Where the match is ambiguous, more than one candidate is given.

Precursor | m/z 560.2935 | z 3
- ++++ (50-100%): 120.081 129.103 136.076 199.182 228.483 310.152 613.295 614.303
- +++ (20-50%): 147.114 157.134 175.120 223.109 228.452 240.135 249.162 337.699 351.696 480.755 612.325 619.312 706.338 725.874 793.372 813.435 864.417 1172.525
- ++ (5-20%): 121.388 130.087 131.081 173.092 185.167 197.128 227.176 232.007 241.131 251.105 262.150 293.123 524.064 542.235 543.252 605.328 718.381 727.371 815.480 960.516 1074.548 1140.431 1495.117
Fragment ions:
- 147.114: y1
- 619.312: y6
- 310.152: y6++
- 706.338: y7
- 793.372: y8
- 864.417: y9
- 1074.548: y11
- 605.328: b5
- 351.696: b6++
- 815.480: b7
- 129.103: y1-H2O
- 130.087: y1-NH3
- 249.162: a2
- 136.076: Y immonium
Peptide call: YLKEAPLASSANGTEK
Assignment confidence: 0.90
Source protein: Solute carrier family 25 member 33 (SLC25A33, Q9BSK2)
Protein positions: 213-228
Taxon: Homo sapiens
Measured neutral mass: 1677.859 Da
Order not shown by the fragments: Y1-A5, A11-E15

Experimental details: Sample from Homo sapiens. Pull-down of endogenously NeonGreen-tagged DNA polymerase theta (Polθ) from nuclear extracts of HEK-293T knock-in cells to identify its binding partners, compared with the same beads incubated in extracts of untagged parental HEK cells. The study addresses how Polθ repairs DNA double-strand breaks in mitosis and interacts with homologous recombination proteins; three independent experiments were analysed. Recorded for this sample: strain: HEK-293T; material: nuclear extract; extract: mNeonGreen-Trap immunoprecipitation. The proteins were cleaved with trypsin. The instrument was Orbitrap Exploris 480, and the fragmentation method was HCD.